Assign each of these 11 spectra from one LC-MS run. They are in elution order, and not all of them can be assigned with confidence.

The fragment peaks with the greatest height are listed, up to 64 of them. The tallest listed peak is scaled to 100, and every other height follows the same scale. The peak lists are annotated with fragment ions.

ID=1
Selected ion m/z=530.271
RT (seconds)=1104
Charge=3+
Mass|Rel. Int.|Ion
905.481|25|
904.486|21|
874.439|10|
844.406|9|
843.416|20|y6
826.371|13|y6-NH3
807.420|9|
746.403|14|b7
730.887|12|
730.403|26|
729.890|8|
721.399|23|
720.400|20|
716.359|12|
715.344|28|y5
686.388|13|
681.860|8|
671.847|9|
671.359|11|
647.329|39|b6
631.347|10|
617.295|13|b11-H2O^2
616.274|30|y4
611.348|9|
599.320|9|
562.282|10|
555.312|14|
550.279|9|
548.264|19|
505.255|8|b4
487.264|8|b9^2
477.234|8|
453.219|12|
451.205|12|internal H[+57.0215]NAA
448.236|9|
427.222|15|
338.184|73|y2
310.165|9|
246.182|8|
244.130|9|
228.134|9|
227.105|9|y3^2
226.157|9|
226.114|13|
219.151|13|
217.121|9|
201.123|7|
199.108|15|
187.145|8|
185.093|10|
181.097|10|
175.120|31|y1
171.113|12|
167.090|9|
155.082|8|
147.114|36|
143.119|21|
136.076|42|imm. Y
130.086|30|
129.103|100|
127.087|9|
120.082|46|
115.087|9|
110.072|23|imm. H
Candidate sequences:
* VPH[+57.0215]NAAVQVYDYR (35%)
* [+57.0215]-VPHNAAVQVYDYR (35%)
* other (30%)
Too few site-determining ions to place the modification firmly.
Measured neutral mass: 1587.791 Da

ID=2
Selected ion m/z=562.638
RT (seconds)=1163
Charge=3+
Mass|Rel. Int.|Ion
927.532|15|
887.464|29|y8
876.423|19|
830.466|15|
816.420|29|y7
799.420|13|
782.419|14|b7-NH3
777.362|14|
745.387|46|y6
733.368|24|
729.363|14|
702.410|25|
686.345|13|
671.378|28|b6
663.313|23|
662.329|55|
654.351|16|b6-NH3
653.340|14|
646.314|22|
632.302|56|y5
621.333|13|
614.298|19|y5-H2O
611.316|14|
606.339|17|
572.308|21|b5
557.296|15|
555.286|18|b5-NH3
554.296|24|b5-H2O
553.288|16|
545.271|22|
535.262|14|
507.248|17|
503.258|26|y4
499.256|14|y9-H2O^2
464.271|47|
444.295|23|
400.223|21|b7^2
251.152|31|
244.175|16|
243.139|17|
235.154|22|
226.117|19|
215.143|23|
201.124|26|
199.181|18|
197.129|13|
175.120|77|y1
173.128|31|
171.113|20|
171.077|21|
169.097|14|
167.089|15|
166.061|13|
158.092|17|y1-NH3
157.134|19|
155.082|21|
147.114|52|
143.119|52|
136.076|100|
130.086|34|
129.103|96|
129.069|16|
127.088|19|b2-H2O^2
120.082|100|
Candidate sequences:
* QK[+14.0157]AETVQAALEEAQR (65%)
* QKAE[+14.0157]TVQAALEEAQR (25%)
Too few site-determining ions to place the modification firmly.
Measured neutral mass: 1684.892 Da

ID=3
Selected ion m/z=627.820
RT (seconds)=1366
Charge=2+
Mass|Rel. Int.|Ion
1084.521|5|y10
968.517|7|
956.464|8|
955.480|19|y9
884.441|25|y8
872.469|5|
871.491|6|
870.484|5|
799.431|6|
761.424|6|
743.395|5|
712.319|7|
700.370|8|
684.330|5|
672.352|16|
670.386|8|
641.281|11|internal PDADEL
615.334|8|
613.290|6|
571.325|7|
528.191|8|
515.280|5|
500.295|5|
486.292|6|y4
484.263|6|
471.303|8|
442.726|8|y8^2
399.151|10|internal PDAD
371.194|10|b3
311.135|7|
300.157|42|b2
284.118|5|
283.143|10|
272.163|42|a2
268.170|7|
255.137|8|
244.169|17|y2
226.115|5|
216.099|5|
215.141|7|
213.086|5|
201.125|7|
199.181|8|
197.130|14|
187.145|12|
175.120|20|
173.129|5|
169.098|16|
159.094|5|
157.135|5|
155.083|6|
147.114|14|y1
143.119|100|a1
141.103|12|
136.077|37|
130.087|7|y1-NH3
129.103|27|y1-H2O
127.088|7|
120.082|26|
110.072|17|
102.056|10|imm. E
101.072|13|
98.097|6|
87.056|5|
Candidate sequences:
* [+57.0215]-LEAPDADELPK (75%)
* other (25%)
Measured neutral mass: 1253.625 Da

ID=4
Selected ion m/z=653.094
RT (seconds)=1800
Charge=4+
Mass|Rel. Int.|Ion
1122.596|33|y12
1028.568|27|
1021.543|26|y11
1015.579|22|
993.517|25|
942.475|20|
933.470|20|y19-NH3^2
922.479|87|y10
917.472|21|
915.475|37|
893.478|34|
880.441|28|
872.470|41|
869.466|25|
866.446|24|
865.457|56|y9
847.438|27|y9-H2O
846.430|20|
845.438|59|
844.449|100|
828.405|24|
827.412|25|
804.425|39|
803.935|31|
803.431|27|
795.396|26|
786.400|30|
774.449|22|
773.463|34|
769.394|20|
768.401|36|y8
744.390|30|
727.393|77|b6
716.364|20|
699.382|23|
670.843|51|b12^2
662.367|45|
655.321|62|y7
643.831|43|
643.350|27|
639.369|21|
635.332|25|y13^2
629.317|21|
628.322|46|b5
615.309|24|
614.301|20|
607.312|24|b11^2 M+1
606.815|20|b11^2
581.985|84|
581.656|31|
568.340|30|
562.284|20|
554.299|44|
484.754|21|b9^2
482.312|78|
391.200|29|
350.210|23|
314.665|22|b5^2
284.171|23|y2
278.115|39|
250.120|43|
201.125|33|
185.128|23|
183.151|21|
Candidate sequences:
* YK[+14.0157]GQHVPGSPFQFTVGPLGEGGAHK (85%)
* other (15%)
Chemical formula: C120H177N33O33 | Calculated monoisotopic mass: 2608.3187 Da | Measured neutral mass: 2608.347 Da | Order not fixed by the main ion series: Y1-H5, P7-S9, P10-F11, G19-A23, H24-K25

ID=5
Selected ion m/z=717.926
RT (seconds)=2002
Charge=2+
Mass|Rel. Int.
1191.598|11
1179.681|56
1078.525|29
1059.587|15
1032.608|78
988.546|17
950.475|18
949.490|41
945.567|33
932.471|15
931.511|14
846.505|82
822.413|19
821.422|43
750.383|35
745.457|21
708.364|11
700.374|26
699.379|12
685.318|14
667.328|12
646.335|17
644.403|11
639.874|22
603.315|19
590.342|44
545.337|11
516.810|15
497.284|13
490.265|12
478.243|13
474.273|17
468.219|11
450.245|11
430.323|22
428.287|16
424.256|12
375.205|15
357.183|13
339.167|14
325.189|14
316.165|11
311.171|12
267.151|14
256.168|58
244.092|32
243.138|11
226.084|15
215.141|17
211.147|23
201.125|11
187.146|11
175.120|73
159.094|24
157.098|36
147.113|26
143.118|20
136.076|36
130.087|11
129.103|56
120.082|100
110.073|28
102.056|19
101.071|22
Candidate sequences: unidentified
Measured neutral mass: 1433.837 Da

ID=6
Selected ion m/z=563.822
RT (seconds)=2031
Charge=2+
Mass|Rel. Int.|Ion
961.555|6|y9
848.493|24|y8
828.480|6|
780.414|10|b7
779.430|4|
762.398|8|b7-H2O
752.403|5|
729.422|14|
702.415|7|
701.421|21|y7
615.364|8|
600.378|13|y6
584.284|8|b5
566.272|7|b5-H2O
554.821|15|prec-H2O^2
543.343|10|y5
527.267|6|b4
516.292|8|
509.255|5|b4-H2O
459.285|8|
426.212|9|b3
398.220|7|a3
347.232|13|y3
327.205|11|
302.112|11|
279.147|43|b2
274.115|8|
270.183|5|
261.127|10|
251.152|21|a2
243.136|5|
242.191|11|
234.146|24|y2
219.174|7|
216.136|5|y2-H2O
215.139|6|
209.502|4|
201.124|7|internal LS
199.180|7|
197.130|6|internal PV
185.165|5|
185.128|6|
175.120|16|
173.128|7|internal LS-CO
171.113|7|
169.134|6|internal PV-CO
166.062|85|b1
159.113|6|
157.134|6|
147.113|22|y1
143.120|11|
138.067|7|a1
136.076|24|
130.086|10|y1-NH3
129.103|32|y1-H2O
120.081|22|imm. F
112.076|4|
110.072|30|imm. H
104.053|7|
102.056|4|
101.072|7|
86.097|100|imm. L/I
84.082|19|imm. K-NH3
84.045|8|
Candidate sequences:
* [+27.9949]-HLFTGPVLSK (90%)
Chemical formula: C53H83N13O14 | Calculated monoisotopic mass: 1125.6182 Da | Measured neutral mass: 1125.629 Da | Order not fixed by the main ion series: P6-V7

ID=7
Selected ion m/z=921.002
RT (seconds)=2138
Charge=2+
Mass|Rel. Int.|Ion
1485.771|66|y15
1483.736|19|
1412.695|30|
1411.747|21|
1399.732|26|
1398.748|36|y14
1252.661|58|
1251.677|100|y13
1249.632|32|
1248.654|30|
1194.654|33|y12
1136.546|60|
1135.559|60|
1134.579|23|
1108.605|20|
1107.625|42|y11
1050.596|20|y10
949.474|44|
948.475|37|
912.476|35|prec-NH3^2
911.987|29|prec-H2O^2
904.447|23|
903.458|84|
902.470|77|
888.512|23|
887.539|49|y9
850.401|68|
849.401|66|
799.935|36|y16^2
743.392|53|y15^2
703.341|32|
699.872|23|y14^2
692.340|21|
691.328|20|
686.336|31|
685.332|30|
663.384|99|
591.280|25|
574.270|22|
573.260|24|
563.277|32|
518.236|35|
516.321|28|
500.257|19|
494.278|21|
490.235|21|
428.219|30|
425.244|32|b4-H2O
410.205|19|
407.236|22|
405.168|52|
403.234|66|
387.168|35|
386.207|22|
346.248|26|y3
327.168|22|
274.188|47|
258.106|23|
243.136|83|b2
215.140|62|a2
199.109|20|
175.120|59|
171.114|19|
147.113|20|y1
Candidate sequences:
* EIISFGSGYGGNSLLGK[+14.0157]K (85%)
* other (15%)
Chemical formula: C83H133N21O26 | Calculated monoisotopic mass: 1839.9731 Da | Measured neutral mass: 1839.989 Da | Order not fixed by the main ion series: E1-I2, G10-L15, G16-K17

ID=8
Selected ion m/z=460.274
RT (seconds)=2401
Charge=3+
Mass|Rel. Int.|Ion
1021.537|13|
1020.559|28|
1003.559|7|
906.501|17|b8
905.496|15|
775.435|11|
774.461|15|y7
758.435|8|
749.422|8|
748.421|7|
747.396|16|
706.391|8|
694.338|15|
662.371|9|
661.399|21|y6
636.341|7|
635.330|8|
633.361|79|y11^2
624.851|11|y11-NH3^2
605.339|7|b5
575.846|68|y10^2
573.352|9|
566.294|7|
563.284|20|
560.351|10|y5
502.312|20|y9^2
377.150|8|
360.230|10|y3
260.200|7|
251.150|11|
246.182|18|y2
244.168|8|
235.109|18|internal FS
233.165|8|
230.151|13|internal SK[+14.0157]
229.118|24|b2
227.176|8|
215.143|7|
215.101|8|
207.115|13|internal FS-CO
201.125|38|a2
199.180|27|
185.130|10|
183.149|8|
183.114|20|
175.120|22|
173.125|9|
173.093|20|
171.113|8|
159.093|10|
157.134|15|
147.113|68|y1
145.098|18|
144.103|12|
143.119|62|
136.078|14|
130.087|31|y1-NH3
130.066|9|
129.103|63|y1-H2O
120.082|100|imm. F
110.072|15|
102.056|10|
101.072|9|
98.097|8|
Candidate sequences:
* IDFSK[+14.0157]LTSLNVK (85%)
* other (15%)
Chemical formula: C63H107N15O19 | Calculated monoisotopic mass: 1377.7868 Da | Measured neutral mass: 1377.800 Da | Order not fixed by the main ion series: S4-K5

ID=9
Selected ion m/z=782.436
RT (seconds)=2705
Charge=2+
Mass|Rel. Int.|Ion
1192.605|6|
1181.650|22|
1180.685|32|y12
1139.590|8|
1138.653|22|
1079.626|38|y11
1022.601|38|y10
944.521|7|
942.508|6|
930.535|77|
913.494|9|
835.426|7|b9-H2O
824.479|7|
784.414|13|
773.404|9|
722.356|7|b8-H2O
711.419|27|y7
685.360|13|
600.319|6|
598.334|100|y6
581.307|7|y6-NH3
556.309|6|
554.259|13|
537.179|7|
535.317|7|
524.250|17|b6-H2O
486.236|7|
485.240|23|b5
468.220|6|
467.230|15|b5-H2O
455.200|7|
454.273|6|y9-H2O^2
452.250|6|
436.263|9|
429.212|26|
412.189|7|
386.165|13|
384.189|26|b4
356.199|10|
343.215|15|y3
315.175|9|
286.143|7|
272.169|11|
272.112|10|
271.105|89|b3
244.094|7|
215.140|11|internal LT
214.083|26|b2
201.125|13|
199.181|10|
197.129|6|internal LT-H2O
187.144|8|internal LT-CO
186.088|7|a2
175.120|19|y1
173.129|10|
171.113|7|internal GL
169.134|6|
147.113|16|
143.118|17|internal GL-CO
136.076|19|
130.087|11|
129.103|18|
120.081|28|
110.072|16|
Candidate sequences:
* [+27.9949]-GQGLTGPTLLPGTPAR (85%)
* other (15%)
Chemical formula: C68H114N20O22 | Calculated monoisotopic mass: 1562.8417 Da | Measured neutral mass: 1562.857 Da | Order not fixed by the main ion series: G1-Q2, P7-L9, P11-T13, P14-A15

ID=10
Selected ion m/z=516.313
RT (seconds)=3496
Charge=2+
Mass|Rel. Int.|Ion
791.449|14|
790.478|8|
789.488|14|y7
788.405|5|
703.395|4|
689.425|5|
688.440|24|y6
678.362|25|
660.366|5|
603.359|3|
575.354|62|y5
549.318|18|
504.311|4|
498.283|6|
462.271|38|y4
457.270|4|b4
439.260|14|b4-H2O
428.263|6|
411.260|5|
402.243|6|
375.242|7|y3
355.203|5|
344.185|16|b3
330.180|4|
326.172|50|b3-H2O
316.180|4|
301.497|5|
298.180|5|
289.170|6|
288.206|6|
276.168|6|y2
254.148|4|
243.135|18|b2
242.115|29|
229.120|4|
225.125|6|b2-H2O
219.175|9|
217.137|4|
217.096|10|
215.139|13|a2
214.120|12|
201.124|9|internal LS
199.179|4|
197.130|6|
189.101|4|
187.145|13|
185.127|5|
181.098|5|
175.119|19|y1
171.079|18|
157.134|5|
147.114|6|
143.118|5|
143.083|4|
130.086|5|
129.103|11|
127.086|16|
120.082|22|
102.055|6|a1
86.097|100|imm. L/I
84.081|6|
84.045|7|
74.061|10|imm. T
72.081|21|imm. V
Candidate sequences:
* [+27.9949]-TLTLLSVTR (85%)
* other (15%)
Chemical formula: C45H82N12O15 | Calculated monoisotopic mass: 1030.6023 Da | Measured neutral mass: 1030.611 Da | Order not fixed by the main ion series: T1-L2

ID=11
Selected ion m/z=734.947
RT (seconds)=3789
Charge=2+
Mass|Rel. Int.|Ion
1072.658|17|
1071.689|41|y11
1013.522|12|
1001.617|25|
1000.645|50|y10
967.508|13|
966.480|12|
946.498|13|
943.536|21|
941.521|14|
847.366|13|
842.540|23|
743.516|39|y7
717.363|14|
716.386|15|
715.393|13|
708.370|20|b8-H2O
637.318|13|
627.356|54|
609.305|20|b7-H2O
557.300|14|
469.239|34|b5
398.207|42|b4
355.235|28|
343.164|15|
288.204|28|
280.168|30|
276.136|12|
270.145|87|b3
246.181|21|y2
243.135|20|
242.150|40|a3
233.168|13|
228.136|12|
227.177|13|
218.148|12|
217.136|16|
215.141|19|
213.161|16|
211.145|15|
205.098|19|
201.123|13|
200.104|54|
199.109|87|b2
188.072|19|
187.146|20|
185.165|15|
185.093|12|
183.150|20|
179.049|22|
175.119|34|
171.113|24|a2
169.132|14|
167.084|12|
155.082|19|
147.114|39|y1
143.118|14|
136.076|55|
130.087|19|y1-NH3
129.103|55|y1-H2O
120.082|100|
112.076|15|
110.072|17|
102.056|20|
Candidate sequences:
* [+27.9949]-AVAQAGTVGTLLIVK (85%)
* other (15%)
Chemical formula: C66H117N17O20 | Calculated monoisotopic mass: 1467.8661 Da | Measured neutral mass: 1467.879 Da | Order not fixed by the main ion series: A1-V2, G6-V8, G9-I13

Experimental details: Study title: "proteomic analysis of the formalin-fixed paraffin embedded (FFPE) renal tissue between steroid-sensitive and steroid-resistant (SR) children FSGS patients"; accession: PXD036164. Organism of origin: Homo sapiens. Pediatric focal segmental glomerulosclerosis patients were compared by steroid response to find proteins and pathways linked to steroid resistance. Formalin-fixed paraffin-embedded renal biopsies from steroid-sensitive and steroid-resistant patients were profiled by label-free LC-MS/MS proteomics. Sample conditions: material: kidney biopsy, formalin-fixed paraffin-embedded; clinical group: focal segmental glomerulosclerosis (children). The digest was prepared with trypsin. Fragmentation by HCD; spectra measured on Q Exactive HF.